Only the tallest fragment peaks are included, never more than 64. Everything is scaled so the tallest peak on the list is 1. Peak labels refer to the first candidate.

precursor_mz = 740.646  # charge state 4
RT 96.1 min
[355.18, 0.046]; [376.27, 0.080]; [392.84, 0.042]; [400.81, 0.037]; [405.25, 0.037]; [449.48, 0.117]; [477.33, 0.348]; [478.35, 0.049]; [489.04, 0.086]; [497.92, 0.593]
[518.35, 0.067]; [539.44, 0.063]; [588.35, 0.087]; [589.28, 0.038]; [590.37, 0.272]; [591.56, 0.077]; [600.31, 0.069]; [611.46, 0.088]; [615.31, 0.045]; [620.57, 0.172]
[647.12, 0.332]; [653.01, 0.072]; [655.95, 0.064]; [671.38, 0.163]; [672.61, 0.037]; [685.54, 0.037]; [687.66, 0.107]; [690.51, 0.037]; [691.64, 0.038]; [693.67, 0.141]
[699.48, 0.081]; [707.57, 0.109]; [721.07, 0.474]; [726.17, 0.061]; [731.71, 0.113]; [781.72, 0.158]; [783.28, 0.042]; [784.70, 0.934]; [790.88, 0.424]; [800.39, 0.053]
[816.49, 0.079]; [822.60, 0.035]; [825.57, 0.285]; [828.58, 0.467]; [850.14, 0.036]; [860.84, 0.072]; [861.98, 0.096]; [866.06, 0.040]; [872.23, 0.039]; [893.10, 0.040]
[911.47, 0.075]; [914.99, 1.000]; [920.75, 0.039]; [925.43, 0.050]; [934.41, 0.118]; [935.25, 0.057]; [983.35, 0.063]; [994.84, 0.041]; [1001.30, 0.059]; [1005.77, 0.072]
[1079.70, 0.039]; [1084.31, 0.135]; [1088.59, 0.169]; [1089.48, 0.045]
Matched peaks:
376.27 → y1 +K[TMT6plex]
477.33 → y2 +T
590.37 → y3 +L
800.39 → y5 +PL
449.48 → y6^2+ +P
994.84 → y7 +P
497.92 → y7^2+
588.35 → y8^2+ +T[Phospho]
781.72 → y11^2+ +EEE
825.57 → y12^2+ +S
911.47 → y14^2+ +TA
1088.59 → y17^2+ +PEQ
600.31 → b4
671.38 → b5 +A
784.70 → b6 +L
620.57 → b10^2+
699.48 → b12^2+ +AS
828.58 → b14^2+ +EE
893.10 → b15^2+ +E
685.54 → y4-H2O
539.44 → y8-H3PO4^2+
647.12 → b11-H2O^2+
934.41 → b16-H3PO4^2+
478.35 → y2 iso1
591.56 → y3 iso1
First choice: [TMT6plex]-ASLVALPEQTASEEET[Phospho]PPPLLTK[TMT6plex]
Assignment confidence: high
Modifications: a TMT 6/10/11-plex tag on the N-terminus, phosphorylation on T16 and a TMT 6/10/11-plex tag on K23; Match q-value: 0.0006; Source protein: Apoptotic chromatin condensation inducer in the nucleus (ACIN1, Q9UKV3); Protein positions: 399-421

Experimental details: Source organism: Homo sapiens. Sample conditions: strain: HEK293T; material: cells; extract: phosphopeptide enrichment (Fe-NTA); fraction: 6. Proteins were digested with trypsin. Mass spectrometer Orbitrap Fusion Lumos, fragmentation CID. Low-resolution MS/MS; allow 0.5 m/z on fragment masses.